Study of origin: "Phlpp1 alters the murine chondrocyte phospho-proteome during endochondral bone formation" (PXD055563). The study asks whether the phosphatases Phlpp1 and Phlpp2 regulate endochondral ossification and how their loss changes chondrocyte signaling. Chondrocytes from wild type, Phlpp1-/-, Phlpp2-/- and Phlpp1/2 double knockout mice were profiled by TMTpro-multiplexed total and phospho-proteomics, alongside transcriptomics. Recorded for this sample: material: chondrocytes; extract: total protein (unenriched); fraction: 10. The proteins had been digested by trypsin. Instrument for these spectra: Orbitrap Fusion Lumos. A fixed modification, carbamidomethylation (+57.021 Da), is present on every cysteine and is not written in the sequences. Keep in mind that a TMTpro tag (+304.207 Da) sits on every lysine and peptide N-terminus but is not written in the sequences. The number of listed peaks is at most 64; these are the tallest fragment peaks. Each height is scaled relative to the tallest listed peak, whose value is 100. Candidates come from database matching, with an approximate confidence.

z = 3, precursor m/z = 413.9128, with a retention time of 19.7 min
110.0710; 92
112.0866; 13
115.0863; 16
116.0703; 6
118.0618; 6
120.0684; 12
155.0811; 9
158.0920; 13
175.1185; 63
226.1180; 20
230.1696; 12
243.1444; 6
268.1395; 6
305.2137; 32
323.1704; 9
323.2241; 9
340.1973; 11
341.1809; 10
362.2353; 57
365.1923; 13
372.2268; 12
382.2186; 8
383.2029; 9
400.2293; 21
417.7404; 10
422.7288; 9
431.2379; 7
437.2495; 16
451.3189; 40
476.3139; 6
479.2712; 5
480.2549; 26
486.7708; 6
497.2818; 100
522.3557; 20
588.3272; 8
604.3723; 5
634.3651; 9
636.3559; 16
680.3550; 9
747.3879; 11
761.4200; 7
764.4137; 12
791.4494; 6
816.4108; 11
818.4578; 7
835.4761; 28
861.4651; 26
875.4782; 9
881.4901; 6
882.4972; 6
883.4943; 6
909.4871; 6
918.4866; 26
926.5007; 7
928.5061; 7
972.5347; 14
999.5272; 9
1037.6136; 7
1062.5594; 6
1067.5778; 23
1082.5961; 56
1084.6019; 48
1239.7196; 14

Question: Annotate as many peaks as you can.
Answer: y1 at 175.1185 | y3 at 400.2293 | y4 at 497.2818 | b1 at 362.2353 | b4 2+ at 372.2268 | y1-NH3 at 158.0920 | y3-H2O at 382.2186 | y3-NH3 at 383.2029 | y4-H2O at 479.2712 | y4-NH3 at 480.2549 | y5-NH3 at 636.3559 | y6-NH3 at 764.4137 | y7-NH3 at 861.4651 | y7-NH3 2+ at 431.2379 | parent at 1239.7196 | int(PPQ) at 323.1704 | imm. R-NH3 at 112.0866 | cleaved tag at 305.2137

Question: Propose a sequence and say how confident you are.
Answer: GPQRPPQR (prob. 99%)

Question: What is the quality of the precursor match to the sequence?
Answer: Expected m/z 413.9129; deviation -0.2 ppm.